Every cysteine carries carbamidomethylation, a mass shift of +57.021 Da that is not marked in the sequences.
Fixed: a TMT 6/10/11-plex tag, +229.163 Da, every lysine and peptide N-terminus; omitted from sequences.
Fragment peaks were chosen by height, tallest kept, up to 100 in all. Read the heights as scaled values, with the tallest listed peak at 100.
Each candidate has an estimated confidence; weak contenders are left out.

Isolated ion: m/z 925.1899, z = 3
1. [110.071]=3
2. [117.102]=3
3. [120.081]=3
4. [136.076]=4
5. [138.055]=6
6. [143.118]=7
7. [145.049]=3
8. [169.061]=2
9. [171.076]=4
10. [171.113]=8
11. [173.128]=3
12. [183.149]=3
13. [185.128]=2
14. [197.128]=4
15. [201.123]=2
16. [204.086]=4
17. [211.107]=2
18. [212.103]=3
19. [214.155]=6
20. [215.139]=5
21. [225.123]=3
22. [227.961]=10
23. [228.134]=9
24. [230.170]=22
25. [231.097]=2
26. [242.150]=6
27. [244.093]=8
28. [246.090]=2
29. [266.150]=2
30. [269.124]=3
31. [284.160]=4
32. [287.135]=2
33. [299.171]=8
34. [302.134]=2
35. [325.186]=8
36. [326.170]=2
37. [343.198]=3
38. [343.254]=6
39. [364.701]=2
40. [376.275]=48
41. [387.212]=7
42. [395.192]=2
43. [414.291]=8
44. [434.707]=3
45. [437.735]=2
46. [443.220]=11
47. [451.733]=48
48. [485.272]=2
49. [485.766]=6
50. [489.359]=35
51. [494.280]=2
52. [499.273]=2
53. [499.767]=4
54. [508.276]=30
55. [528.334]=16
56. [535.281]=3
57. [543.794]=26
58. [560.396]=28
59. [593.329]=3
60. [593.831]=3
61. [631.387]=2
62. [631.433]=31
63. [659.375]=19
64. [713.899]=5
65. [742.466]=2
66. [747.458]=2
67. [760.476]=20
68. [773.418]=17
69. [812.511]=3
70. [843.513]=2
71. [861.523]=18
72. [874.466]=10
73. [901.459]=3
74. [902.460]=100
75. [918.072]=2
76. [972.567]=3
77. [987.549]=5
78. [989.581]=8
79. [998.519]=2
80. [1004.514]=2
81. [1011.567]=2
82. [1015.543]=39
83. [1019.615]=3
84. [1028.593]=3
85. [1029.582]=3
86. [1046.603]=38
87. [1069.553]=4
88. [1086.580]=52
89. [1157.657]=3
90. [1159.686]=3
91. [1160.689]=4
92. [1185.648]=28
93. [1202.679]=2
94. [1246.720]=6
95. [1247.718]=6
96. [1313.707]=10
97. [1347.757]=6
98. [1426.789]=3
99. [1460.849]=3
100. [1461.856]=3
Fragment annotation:
376.28,y1
489.36,y2
560.40,y3
631.43,y4
760.48,y5
861.52,y6
989.58,y7
1046.60,y8
1159.69,y9
1246.72,y10
1347.76,y11
1460.85,y12
343.25,b1
414.29,b2
528.33,b3
659.38,b4
773.42,b5
902.46,b6
1015.54,b7
1086.58,b8
1185.65,b9
1313.71,b10
1426.79,b11
742.47,y5-H2O
843.51,y6-H2O
1028.59,y8-H2O
1029.58,y8-NH3
998.52,b7-NH3
1069.55,b8-NH3
874.47,a6
987.55,a7
1157.66,a9
143.12,AV-CO internal
171.11,AV internal
173.13,SL-CO internal
185.13,IA internal
197.13,LT-H2O internal
201.12,SL internal
214.16,QL-CO internal
215.14,LT internal
228.13,VQ internal
231.10,TE internal
242.15,QL internal
244.09,NE internal
246.09,NM internal
269.12,GQT-H2O internal
287.14,GQT internal
299.17,AVQ internal
302.13,TEA internal
325.19,QLT-H2O internal
343.20,QLT internal
230.17,whole tag
1160.69,y9 M+1
1247.72,y10 M+1
1461.86,y12 M+1
Suggested sequence: LANMNEIAVQLTSLGQTEAALK, probability 0.99
PTMs: only the fixed ones; Elemental formula: C115[13C]8H211N29[15N]2O38S; Explained intensity: 74%; Bonds covered: 21 of 21; Organism: Drosophila melanogaster; Residues the ladder does not order: none

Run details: The sample was obtained from Drosophila melanogaster. The sample: material: embryos; time: 18-24 h after egg laying; extract: anti-HA immunoprecipitation; mixed conditions: BRWD3-HA IP and Oregon-R control IP, 3 replicates each. Cleaved with trypsin. Data were collected with HCD fragmentation on Orbitrap Fusion.